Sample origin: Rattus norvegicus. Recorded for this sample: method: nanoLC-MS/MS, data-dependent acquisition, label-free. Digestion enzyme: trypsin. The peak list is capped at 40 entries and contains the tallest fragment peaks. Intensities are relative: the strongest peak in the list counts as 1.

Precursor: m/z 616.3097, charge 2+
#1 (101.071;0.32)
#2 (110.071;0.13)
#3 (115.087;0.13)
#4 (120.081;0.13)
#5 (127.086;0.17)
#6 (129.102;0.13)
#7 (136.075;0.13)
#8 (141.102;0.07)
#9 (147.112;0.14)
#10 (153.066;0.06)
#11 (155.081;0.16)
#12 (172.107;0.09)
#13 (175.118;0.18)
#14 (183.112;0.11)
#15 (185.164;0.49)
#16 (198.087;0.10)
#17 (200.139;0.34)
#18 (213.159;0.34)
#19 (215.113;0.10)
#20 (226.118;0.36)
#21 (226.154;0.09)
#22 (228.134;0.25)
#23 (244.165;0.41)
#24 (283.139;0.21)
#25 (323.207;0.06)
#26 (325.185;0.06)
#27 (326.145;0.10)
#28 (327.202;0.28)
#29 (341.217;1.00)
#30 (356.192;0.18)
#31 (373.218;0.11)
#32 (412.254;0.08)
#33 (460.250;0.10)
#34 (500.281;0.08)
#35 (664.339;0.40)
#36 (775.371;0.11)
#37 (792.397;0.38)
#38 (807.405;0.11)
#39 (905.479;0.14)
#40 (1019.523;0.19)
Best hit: (carb)-GPQVYTMAPPK
Confidence in the match: moderate, 80%
Ion assignments: 101.071: immonium Q, 129.102: y1-H2O, 136.075: immonium Y, 147.112: y1, 198.087: b2, 226.154: y2-H2O, 244.165: y2, 323.207: y3-H2O, 325.185: PQV internal, 326.145: b3, 341.217: y3, 412.254: y4, 807.405: y7